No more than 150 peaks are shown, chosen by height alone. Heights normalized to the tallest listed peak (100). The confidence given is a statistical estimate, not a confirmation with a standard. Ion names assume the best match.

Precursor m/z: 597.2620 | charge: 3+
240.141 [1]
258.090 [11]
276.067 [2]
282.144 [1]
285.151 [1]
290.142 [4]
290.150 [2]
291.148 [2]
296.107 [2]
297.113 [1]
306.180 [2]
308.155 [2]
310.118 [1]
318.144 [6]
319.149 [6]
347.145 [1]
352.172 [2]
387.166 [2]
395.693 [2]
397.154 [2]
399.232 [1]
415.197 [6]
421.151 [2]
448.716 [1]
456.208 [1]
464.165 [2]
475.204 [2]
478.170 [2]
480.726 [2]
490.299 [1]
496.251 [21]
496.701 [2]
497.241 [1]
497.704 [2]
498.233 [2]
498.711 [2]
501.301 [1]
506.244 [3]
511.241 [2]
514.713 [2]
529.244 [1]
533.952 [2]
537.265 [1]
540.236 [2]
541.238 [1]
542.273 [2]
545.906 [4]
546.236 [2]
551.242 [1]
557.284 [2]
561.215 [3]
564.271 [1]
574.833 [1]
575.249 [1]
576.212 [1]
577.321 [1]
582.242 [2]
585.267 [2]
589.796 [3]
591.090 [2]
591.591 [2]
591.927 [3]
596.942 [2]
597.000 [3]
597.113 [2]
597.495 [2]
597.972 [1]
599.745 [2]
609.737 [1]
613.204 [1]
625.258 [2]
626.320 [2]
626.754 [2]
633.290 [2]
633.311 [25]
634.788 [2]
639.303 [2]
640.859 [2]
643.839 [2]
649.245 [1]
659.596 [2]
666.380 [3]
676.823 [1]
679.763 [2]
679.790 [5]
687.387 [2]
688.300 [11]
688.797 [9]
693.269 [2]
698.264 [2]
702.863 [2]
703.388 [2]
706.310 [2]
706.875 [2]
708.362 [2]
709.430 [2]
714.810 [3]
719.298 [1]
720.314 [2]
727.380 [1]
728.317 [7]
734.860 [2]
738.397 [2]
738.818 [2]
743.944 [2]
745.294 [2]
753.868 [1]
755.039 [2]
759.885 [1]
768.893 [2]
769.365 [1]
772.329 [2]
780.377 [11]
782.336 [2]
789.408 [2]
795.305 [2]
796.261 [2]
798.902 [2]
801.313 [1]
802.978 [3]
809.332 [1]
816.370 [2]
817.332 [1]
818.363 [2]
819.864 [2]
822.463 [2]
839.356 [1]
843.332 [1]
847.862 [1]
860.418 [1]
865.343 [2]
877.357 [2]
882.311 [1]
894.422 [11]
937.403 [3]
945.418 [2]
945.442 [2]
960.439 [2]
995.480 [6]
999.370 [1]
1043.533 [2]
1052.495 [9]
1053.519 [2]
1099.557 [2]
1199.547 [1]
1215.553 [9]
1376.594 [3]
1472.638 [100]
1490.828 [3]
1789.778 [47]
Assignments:
y12+ 1472.638
precursor+ 1789.778
y5+ 633.311
y4+ 496.251
y7+ 894.422
y11++ 688.300
internal PC(+57.02) 258.090
y6+ 780.377
y10+ 1215.553
y11++ 13C 688.797
y9+ 1052.495
y12-NH3++ 728.317
y8+ 995.480
b3+ 318.144
b4+ 415.197
y11-NH3++ 679.790
y13+++ 545.906
precursor-NH3+++ 13C 591.927
y13++ 818.363
precursor-NH3+++ 591.591
b7+ 795.305
internal PC(+57.02)YGTN 693.269
a3+ 290.150
y8++ 498.233
y13+++ 13C 546.236
y5-H2O++ 308.155
internal YPC(+57.02) 421.151
Assignment: PGYPC(+57.02)YGTNFHGTYR (confident)
Molecular formula: C81H108N22O23S; Mass error: -2.0 ppm; Backbone bonds with an ion: 10 of 14; Protein: Keratin-associated protein 7-1 (Krtap7-1, Q9D3I6); Location: 12-26; Species: Mus musculus; Observed mass: 1788.764 Da

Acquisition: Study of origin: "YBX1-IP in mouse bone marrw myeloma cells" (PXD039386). Taxon: Mus musculus. The proteins had been digested by trypsin. MS2 spectra: CID, acquired on Q Exactive HF.